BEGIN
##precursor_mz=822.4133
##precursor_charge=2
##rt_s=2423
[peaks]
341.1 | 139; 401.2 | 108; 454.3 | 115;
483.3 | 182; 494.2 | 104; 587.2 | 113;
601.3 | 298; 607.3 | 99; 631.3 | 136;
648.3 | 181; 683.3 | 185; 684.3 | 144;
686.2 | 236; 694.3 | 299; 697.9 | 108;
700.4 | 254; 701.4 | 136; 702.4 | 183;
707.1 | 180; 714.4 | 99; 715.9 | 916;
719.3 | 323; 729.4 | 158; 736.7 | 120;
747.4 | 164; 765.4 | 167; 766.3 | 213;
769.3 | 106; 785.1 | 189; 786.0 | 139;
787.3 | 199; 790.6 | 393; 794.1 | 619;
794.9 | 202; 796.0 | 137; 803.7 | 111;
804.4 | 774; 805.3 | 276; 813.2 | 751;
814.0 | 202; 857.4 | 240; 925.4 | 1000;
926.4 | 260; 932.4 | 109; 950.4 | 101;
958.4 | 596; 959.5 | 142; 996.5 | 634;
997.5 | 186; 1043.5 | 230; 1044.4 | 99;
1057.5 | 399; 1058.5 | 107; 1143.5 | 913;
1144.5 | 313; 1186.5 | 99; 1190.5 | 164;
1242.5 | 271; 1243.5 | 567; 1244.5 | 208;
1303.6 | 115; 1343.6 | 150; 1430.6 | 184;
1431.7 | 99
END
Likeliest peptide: NVSTVM(+15.99)APNLFLHQG - 0.99
Calculated mass: 1642.8137 Da
Error: -1.0 ppm
Cleavages seen: 11 of 14
Measured neutral mass: 1642.812 Da
Specificity: one end was not made by the enzyme
Order taken from the database: P8-N9, H13-G15
Interpreted peaks: [(925.4, "y8"), (715.9, "y13²⁺"), (1143.5, "y10"), (813.2, "precursor-H2O²⁺"), (996.5, "y9"), (719.3, "b7"), (1144.5, "y10 M+1"), (601.3, "y5"), (1242.5, "y11"), (926.4, "y8 M+1"), (1043.5, "b10"), (997.5, "y9 M+1"), (1430.6, "y13"), (483.3, "b5-H2O"), (648.3, "b6"), (765.4, "y14²⁺"), (1190.5, "b11"), (1343.6, "y12"), (341.1, "y3"), (631.3, "b6-NH3"), (1303.6, "b12"), (454.3, "y4"), (1044.4, "b10 M+1"), (1431.7, "y13 M+1"), (714.4, "y6")]

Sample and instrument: Sample details: run type: standard; material: synthetic tryptic peptide pool. The peptide ions were fragmented by CID; the mass spectrometer was Orbitrap Fusion ETD. MS2 resolution: low (0.5 m/z tolerance). The peptides are synthetic standards.